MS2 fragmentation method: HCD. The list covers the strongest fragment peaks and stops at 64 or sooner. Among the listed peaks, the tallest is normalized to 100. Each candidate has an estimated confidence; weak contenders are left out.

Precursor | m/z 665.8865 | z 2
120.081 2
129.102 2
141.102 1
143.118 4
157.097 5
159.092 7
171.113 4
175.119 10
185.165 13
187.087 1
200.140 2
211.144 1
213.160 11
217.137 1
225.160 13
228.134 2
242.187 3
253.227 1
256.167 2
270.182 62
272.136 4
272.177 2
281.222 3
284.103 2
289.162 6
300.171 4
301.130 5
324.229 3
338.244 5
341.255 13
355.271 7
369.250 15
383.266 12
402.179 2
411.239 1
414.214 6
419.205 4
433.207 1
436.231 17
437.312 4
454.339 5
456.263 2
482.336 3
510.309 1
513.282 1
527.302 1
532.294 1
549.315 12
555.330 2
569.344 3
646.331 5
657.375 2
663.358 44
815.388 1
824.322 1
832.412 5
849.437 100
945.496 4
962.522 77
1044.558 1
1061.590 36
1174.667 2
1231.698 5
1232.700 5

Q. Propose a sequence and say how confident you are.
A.
1. VGIVLWNIFNR - 99%

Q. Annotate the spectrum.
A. y6+ at 849.44, y7+ at 962.52, b3+ at 270.18, y5+ at 663.36, y8+ at 1061.59, y3+ at 436.23, b4+ at 369.25, a4+ at 341.26, internal-IV-CO at 185.17, internal-GIVL at 383.27, y4+ at 549.32, internal-IV at 213.16, y1+ at 175.12, Imm-W at 159.09, y2+ at 289.16, internal-LWN at 414.21, internal-WN at 301.13, y6-NH3+ at 832.41, y10+ iso1 at 1232.70, y10+ at 1231.70, y5-NH3+ at 646.33, b2+ at 157.10, a5+ at 454.34, y3-NH3+ at 419.21, internal-GI at 171.11, y2-NH3+ at 272.14, internal-GI-CO at 143.12, y7-NH3+ at 945.50, internal-LW at 300.17, b5+ at 482.34, a3+ at 242.19, Imm-F at 120.08, y9+ at 1174.67, internal-NI at 228.13, a2+ at 129.10, internal-NI-CO at 200.14, internal-LW-CO at 272.18, precursor-NH3++ at 657.38, y8-NH3+ at 1044.56, internal-VLWN at 513.28, internal-LWNI at 527.30

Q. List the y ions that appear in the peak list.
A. y1, y2, y3, y4, y5, y6, y7, y8, y9 and y10.

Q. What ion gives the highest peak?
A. The ion y6+ accounts for m/z 849.437: the last 6 residues (WNIFNR), charge 1+.

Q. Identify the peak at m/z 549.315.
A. Identity of m/z 549.315: y4+ - the last 4 residues (IFNR), charge 1+.